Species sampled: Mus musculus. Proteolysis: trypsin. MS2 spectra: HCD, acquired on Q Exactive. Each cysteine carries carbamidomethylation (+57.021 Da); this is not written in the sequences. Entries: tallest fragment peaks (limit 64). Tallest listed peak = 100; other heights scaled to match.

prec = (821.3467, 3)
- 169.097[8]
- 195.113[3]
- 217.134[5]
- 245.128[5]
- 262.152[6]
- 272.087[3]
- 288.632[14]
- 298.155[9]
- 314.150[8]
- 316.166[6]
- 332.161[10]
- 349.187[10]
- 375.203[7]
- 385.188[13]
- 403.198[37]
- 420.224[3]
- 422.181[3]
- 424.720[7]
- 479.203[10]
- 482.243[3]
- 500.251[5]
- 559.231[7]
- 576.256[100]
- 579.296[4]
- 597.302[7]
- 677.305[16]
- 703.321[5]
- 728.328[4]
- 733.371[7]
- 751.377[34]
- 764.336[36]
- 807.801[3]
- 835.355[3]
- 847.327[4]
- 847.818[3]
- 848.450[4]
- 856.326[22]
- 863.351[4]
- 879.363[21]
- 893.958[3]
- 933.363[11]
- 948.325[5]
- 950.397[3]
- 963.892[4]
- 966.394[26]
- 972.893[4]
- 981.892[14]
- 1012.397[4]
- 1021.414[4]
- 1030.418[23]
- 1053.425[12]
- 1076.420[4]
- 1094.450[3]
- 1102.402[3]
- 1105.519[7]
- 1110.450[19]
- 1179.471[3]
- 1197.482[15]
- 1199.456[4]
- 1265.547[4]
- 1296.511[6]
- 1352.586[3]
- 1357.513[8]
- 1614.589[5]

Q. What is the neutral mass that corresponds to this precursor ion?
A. Multiplying (m/z − 1.00728) by 3 gives a neutral mass of 2461.018 Da.

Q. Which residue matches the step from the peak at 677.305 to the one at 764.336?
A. Gap 87.031: serine (S), residue mass 87.032.

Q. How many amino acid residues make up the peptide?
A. Residue count: 24.

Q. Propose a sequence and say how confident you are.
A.
  APFSPPPGPPCCSGSSDSTPGCSR, 99%

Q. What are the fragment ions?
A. {"262.152": "y2", "422.181": "y3", "479.203": "y4", "576.256": "y5", "288.632": "y5++", "677.305": "y6", "764.336": "y7", "879.363": "y8", "966.394": "y9", "1053.425": "y10", "1110.450": "y11", "1197.482": "y12", "1357.513": "y13", "1614.589": "y15", "807.801": "y15++", "856.326": "y16++", "933.363": "y18++", "981.892": "y19++", "1030.418": "y20++", "169.097": "b2", "316.166": "b3", "403.198": "b4", "500.251": "b5", "597.302": "b6", "751.377": "b8", "1105.519": "b11", "1265.547": "b12", "1352.586": "b13", "245.128": "y2-NH3", "559.231": "y5-NH3", "1179.471": "y12-H2O", "847.327": "y16-H2O++", "847.818": "y16-NH3++", "972.893": "y19-H2O++", "1021.414": "y20-H2O++", "298.155": "b3-H2O", "385.188": "b4-H2O", "482.243": "b5-H2O", "579.296": "b6-H2O", "733.371": "b8-H2O", "375.203": "a4", "195.113": "internal PP", "314.150": "internal PFS-H2O", "332.161": "internal PFS", "349.187": "internal PPPG"}

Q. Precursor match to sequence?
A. Calculated m/z: 821.3438; error: +3.5 ppm.

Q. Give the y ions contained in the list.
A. y2, y3, y4, y5, y6, y7, y8, y9, y10, y11, y12, y13, y15, y16, y18, y19 and y20.

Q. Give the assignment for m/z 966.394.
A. The identity of the m/z 966.394 peak is y9: the last 9 residues (SDSTPGCSR), charge 1+.

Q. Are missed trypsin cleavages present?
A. Zero missed sites.